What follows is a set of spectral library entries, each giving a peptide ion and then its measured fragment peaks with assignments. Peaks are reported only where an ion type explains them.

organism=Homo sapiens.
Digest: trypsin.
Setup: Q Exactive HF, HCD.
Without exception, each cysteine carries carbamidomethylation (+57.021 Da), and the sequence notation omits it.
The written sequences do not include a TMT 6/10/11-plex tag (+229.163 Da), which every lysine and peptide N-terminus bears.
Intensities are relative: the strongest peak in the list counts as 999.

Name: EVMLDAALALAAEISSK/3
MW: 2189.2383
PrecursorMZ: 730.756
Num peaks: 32
115.087 21 int(AA-CO)
143.082 37 int(AA)
157.134 60 int(AL-CO)
185.129 102 int(AL)
201.087 41 int(AE)
229.118 83 int(LD)
230.170 233 intact tag
256.166 58 int(AAL)
272.124 31 int(AAE)
300.156 28 int(LDA)
359.213 47 b1
360.159 24 int(MLD)
376.276 258 y1
458.281 100 b2
463.308 317 y2
532.329 22 y3-H2O
550.340 500 y3
589.322 255 b3
663.424 233 y4
702.406 94 b4
774.457 29 y5-H2O
792.466 141 y5
817.433 571 b5
863.503 141 y6
888.470 417 b6
931.512 27 a7
934.541 81 y7
941.500 20 b7-H2O
959.507 999 b7
1047.627 24 y8
1072.592 99 b8
1143.628 91 b9
Conf.: confident

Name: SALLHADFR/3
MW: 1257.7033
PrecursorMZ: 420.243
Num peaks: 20
110.072 999 imm. H
112.087 47 imm. R-NH3
120.081 196 imm. F
158.092 134 y1-NH3
175.119 309 y1
181.108 37 int(HA-CO)
209.103 71 int(HA)
230.170 391 intact tag
305.161 89 y2-NH3
317.202 136 b1
322.187 648 y2
323.159 44 y5²⁺
324.130 39 int(HAD)
360.244 116 a2
388.239 484 b2
473.328 137 a3
501.323 449 b3
508.252 94 y4
614.408 125 b4
645.311 52 y5
Conf.: confident

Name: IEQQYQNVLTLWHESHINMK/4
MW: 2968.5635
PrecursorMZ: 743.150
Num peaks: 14
110.072 999 imm. H
136.076 890 imm. Y
159.092 294 imm. W
230.170 941 intact tag
343.254 359 b1
376.276 593 y1
472.297 416 b2
507.317 211 y2
600.356 455 b3
621.361 458 y3
728.414 777 b4
734.445 208 y4
891.478 242 b5
958.536 227 y6
Conf.: confident

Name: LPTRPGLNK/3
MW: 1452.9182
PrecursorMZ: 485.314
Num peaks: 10
230.170 999 intact tag
315.259 205 a1
343.254 366 b1
376.276 408 y1
490.319 172 y2
556.343 161 y8²⁺
603.402 56 y3
660.424 100 y4
680.429 70 b4-NH3
757.477 215 y5
Conf.: confident